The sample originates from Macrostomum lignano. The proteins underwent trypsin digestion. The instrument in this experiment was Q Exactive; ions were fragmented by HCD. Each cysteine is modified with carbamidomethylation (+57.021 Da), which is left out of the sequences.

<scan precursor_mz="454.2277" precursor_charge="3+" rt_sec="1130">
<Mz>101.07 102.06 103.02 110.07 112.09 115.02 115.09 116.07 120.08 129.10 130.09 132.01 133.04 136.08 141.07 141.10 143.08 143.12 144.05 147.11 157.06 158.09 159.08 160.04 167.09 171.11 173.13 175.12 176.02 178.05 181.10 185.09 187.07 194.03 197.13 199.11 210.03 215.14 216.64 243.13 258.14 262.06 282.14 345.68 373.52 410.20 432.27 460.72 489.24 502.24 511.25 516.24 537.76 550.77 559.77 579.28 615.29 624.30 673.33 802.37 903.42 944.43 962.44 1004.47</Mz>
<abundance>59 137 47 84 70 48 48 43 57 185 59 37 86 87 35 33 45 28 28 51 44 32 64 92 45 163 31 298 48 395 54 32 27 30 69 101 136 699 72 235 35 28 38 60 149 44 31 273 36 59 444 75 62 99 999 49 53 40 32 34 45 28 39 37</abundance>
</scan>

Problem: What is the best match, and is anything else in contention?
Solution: LEPTTEEETRR (prob. 0.99)

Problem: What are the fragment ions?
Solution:
* 559.77 = y9 2+
* 215.14 = a2
* 511.25 = y8 2+
* 175.12 = y1
* 460.72 = y7 2+
* 243.13 = b2
* 171.11 = int(PT-CO)
* 373.52 = y9 3+
* 102.06 = Imm-E
* 199.11 = int(PT)
* 550.77 = y9-H2O 2+
* 516.24 = int(EETR)
* 216.64 = y3 2+
* 112.09 = Imm-R-NH3
* 345.68 = y5 2+
* 502.24 = y8-H2O 2+
* 181.10 = int(PT-H2O)
* 615.29 = y10-H2O 2+
* 903.42 = y7-NH3
* 410.20 = y6 2+
* 624.30 = y10 2+
* 1004.47 = y8-NH3
* 802.37 = y6-NH3
* 158.09 = y1-NH3
* 673.33 = y5-NH3
* 432.27 = y3